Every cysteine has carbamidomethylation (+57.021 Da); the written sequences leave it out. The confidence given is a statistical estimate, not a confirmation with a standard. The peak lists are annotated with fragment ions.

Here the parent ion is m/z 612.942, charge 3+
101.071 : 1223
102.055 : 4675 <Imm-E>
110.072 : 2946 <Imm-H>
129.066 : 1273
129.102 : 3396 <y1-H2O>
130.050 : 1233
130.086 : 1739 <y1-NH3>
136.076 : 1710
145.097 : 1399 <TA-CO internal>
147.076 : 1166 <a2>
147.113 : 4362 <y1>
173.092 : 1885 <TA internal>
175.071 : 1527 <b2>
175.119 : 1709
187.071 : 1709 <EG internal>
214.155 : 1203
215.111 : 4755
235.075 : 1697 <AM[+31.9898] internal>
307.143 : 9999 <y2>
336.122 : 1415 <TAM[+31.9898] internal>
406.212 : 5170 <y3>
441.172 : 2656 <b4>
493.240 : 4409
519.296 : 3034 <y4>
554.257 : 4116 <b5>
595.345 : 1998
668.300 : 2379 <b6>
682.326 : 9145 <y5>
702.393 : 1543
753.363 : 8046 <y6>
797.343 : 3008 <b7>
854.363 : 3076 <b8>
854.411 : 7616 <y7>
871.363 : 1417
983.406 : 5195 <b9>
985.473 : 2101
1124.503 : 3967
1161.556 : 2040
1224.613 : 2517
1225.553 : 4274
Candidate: SSEHINEGETAM[+31.9898]LVCK, probability 0.90
Monoisotopic mass: 1835.8030 Da; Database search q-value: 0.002; Taxon: Homo sapiens; Measured neutral mass: 1835.804 Da; Residues the ladder does not order: E3-H4

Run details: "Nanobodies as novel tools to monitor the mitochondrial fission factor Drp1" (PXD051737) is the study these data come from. Organism: Homo sapiens. Sample conditions: strain: HEK293; material: cell lysate pull-down (bound fraction); extract: nanotrap immunoprecipitation. The protein sample was treated with trypsin for digestion. MS instrument: Q Exactive HF. Processing: isotope clusters collapsed and converted to charge 1; other peaks left as measured.